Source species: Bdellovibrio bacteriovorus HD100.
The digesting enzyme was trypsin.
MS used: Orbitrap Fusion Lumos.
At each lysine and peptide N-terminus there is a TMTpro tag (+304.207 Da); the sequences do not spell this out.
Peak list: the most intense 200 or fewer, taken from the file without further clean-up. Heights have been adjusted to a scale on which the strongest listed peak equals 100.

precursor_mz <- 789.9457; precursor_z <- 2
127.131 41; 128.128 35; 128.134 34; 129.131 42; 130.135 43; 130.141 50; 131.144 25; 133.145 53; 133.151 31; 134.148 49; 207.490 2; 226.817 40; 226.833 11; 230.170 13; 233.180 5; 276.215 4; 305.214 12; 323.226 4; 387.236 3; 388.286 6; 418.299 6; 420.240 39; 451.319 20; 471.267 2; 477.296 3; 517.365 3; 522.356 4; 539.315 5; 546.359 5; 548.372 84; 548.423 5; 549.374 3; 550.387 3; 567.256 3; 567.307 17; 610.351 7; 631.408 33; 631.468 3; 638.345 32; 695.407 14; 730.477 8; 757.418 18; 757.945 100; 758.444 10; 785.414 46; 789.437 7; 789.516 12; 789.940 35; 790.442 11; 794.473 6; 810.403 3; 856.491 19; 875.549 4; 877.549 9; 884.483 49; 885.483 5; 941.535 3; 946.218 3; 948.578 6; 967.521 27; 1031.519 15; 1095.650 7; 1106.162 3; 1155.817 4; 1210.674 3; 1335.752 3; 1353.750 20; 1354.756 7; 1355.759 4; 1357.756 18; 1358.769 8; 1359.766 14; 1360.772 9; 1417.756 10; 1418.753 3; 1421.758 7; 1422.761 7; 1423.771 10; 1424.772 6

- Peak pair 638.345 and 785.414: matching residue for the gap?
  The peaks are 147.069 apart, matching phenylalanine (F) with residue mass 147.068.

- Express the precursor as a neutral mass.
  From (m/z − 1.00728) × 2 we get 1577.877 Da.

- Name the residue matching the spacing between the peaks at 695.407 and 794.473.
  It works out to 99.066, which fits valine (V) (residue mass 99.068).

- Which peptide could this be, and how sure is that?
  DFAFVM[Oxidation]PK
How sure: 99%

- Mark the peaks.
  757.945 precursor-CH4SO++; 548.372 y2; 133.145 reporter ion; 130.141 reporter ion; 134.148 reporter ion; 884.483 b5; 785.414 b4; 130.135 reporter ion; 129.131 reporter ion; 127.131 reporter ion; 420.240 b1; 789.940 precursor++; 128.128 reporter ion; 128.134 reporter ion; 631.408 y3-CH4SO; 638.345 b3; 133.151 reporter ion; 967.521 b6-CH4SO; 131.144 reporter ion; 451.319 y1; 856.491 a5; 757.418 a4; 567.307 b2; 1031.519 b6; 695.407 y3; 305.214 cleaved tag; 790.442 precursor++ 13C; 758.444 precursor-CH4SO++ 13C; 877.549 y5-CH4SO; 730.477 y4-CH4SO; 610.351 a3; 1095.650 y7-CH4SO; 948.578 y6-CH4SO; 794.473 y4; 885.483 b5 13C; 539.315 a2; 549.374 y2 13C; 941.535 y5

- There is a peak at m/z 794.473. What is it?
  m/z 794.473 is identified as y4, representing the last 4 residues (VMPK), charge 1+.